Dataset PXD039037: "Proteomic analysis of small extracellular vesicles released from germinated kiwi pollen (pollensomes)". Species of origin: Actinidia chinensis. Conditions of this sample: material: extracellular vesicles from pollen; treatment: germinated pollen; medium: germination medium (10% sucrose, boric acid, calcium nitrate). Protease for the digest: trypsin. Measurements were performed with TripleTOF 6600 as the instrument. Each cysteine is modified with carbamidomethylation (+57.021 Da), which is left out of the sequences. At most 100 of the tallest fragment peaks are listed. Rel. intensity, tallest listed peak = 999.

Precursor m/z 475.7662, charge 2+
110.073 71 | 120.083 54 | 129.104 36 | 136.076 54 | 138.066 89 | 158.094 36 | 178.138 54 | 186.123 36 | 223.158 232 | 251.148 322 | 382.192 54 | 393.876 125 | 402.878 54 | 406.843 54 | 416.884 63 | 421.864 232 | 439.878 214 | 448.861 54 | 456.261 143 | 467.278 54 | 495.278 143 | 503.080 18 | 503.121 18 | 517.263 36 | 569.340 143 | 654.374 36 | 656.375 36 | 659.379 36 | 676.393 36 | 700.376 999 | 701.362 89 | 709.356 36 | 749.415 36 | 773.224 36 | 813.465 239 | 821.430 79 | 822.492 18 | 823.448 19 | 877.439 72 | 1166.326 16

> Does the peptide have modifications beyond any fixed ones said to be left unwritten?
The answer is no.

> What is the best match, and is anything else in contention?
HIMLPPSR [very strong, 99%]

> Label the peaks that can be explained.
110.073 [imm(H)]; 158.094 [y1-NH3+]; 223.158 [a2+]; 251.148 [b2+]; 382.192 [b3+]; 456.261 [y4+]; 467.278 [a4+]; 495.278 [b4+]; 569.340 [y5+]; 700.376 [y6+]; 813.465 [y7+]

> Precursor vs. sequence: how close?
Error in ppm: +1.1 (calculated m/z 475.7657).

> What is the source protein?
mitogen-activated protein kinase (CEY00_Acc21816, A0A2R6P341), residues 171 to 178 (not unique: other genes encoding it, 3).

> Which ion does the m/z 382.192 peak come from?
The annotation at m/z 382.192 is b3+, which stands for the first 3 residues (HIM), charge 1+.

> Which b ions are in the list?
b2, b3 and b4.